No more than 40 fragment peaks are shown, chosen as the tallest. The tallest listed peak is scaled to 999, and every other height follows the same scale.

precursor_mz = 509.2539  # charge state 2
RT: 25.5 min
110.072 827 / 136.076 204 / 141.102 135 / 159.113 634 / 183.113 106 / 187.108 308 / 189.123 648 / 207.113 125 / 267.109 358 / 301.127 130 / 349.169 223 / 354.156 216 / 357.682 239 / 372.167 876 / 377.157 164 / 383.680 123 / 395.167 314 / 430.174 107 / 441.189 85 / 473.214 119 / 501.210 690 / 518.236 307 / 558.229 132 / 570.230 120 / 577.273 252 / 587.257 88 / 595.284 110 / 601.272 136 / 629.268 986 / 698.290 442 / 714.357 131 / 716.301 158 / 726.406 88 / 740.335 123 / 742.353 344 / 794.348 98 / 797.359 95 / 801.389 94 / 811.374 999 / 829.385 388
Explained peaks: 189.12 is y2 +VA, 372.17 is b3 +AYH, 501.21 is b4 +E, 629.27 is b5 +Q, 742.35 is b6 +L, 829.39 is b7 +S, 354.16 is b3-H2O, 811.37 is b7-H2O, 207.11 is a2, 473.21 is a4, 601.27 is a5, 714.36 is a6, 801.39 is a7, 159.11 is int(SV-CO), 187.11 is int(SV), 267.11 is int(HE), 301.13 is int(YH), 377.16 is int(HEQ-H2O), 395.17 is int(HEQ), 430.17 is int(YHE), 558.23 is int(YHEQ), 110.07 is Imm-H, 136.08 is Imm-Y
Likeliest peptide: AYHEQLSVA 0.99
Mods: none | Share of listed intensity explained: 76%

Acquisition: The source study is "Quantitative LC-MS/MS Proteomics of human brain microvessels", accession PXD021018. Taxon: Homo sapiens. Protease used: trypsin. The mass spectrometer used was Q Exactive HF, with HCD as the fragmentation method.